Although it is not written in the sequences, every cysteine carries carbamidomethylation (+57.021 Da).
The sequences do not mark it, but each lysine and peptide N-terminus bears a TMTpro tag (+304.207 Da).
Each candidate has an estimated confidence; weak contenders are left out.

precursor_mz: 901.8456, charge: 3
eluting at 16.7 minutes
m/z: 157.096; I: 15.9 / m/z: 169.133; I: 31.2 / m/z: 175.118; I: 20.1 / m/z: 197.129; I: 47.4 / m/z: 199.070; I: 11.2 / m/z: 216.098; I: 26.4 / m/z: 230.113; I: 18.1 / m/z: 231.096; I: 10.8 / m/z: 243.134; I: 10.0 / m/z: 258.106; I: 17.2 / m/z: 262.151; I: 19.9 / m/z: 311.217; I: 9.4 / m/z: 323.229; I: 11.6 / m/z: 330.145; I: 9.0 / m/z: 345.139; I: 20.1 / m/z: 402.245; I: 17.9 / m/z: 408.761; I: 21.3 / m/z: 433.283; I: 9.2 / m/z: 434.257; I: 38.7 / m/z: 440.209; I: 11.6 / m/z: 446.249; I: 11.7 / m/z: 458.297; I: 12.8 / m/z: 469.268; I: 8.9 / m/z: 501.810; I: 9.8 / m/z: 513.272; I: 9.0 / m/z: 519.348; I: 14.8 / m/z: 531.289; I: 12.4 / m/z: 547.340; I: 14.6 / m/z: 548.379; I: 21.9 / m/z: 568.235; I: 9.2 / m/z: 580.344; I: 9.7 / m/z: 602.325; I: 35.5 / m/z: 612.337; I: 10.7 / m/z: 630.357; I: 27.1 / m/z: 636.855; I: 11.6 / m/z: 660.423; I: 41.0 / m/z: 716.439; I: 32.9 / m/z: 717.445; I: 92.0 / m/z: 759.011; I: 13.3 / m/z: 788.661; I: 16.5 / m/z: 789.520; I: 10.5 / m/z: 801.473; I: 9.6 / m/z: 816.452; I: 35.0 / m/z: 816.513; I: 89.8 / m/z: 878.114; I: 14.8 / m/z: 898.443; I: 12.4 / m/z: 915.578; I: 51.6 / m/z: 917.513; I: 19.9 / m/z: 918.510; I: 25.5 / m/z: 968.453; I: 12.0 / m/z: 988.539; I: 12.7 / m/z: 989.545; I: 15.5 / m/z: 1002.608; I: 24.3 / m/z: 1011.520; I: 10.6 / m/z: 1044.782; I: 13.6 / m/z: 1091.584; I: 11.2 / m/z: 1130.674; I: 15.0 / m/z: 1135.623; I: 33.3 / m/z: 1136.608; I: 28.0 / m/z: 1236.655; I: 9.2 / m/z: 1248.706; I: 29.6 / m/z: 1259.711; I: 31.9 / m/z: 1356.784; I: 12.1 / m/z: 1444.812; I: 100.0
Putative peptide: EIIGVVSQEPVLFATTIAENIR
ID confidence: confident
Formula: C116[13C]7H204N28[15N]2O37 | Theoretical neutral mass: 2702.5179 Da | Precursor mass error: -1.1 ppm | Matched intensity: 66% | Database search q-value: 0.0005
Fragment annotation:
internal GV 157.096
internal PV-CO 169.133
y1 175.118
internal PV 197.129
internal SQ 216.098
internal QE-CO 230.113
internal QE 258.106
internal SQE 345.139
y3 402.245
b1 434.257
y4-H2O 513.272
a2 519.348
y4 531.289
b2 547.340
y5 602.325
b3 660.423
b4 717.445
y7 816.452
b5 816.513
b6 915.578
y8 917.513
y9 988.539
y9 iso1 989.545
b7 1002.608
b8 1130.674
y10 1135.623
y11 1248.706
b9 1259.711
b10 1356.784
y13 1444.812

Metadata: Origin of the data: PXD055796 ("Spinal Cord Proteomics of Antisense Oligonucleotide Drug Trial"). Sample species: Homo sapiens. Sample conditions: run type: fraction series; material: spinal cord tissue; extract: high-pH reversed-phase peptide fraction; fraction: 06. enzyme=trypsin. Measured on Orbitrap Astral (HCD).